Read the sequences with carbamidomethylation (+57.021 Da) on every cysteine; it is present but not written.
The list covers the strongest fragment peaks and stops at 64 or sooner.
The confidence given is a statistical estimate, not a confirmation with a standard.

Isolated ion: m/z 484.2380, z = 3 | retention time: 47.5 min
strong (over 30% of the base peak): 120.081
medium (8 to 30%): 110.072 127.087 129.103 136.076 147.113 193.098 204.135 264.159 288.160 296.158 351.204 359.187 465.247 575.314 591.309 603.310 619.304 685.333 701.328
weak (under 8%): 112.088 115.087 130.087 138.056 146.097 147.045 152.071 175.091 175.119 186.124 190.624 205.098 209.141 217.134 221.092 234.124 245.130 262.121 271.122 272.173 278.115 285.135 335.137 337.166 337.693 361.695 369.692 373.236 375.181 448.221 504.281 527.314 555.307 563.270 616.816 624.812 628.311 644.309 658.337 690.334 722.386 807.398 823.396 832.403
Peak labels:
| m/z | ion |
|---|---|
| 147.113 | y1 +K |
| 204.135 | y2 +G |
| 351.204 | y3 +F |
| 465.247 | y4 +N |
| 628.311 | y5 +Y |
| 685.333 | y6 +G |
| 832.403 | y7 +F |
| 616.816 | y10++ +RPF |
| 690.334 | y11++ +M(+15.99) |
| 375.181 | b3 +AM(+15.99)R |
| 619.304 | b5 +PF |
| 823.396 | b7 +FG |
| 129.103 | y1-H2O |
| 130.087 | y1-NH3 |
| 186.124 | y2-H2O |
| 448.221 | y4-NH3 |
| 658.337 | y11-CH4SO++ |
| 555.307 | b5-CH4SO |
| 591.309 | a5 |
| 193.098 | internal GY-CO |
| 205.098 | internal FG |
| 217.134 | internal PF-CO |
| 221.092 | internal GY |
| 234.124 | internal NF-CO |
| 245.130 | internal PF |
| 262.121 | internal NF |
| 278.115 | internal YN |
| 335.137 | internal GYN |
| 112.088 | immonium R-NH3 |
| 120.081 | immonium F |
| 136.076 | immonium Y |
Interpretation: AM(+15.99)RPFFGYNFGK
Match probability: 70%
Not ruled out: AMRP(+15.99)FFGYNFGK (confidence 30%)
Protein: Phosphoenolpyruvate carboxykinase, cytosolic [GTP] (PCK1, P35558)
Organism: Homo sapiens

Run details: Sample species: Homo sapiens. Proteins were subjected to digestion with trypsin. The instrument was Q Exactive, and the fragmentation method was HCD.